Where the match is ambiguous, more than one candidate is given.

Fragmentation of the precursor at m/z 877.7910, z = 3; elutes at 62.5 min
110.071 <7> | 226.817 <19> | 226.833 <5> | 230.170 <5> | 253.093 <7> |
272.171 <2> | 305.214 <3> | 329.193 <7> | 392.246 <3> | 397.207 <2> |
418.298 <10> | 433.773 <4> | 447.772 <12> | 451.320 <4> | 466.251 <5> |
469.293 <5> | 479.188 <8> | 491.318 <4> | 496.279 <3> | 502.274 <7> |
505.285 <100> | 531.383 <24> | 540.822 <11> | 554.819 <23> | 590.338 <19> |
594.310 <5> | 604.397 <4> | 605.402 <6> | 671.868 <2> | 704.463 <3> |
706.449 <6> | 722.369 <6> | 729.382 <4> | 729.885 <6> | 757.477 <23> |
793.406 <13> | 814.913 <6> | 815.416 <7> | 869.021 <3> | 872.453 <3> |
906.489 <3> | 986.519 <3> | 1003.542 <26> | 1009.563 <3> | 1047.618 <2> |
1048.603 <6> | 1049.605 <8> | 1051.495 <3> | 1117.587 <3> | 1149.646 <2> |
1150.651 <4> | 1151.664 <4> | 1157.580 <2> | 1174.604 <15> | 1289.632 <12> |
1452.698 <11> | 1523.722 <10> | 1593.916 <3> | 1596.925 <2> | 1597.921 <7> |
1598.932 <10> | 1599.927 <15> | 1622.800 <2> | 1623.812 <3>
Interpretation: [+304.2071]-LLPEHDVAYDGNPLAQQHGPR
Reliability: 99%
Modified residues: a TMTpro tag on the N-terminus
Elemental formula: C110[13C]7H180N32[15N]2O35
Monoisotopic mass: 2630.3526 Da
Intensity explained: 73%
Bond coverage: 18 of 20
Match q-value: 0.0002
Observed mass: 2630.351 Da
Order taken from the database: P3-E4, P20-R21
Ion assignments:
110.071	immonium H
253.093	int. HD
272.171	y2+
305.214	whole tag
329.193	y3+
397.207	y7++
418.298	b1+
447.772	b5++
466.251	y4+
479.188	int. PEHD
496.279	b6-H2O++
502.274	y9++
505.285	b6++
531.383	b2+
554.819	b7++
590.338	b8++
594.310	y5+
671.868	b9++
722.369	y6+
729.382	b10++
729.885	b10++ iso1
757.477	b4+
793.406	y7+
814.913	b12++
815.416	b12++ iso1
906.489	y8+
986.519	y9-NH3+
1003.542	y9+
1009.563	b6+
1117.587	y10+
1157.580	y11-NH3+
1174.604	y11+
1289.632	y12+
1452.698	y13+
1523.722	y14+
1622.800	y15+
1623.812	y15+ iso1

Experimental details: Enzyme used for proteolysis: trypsin. Run on Orbitrap Fusion Lumos.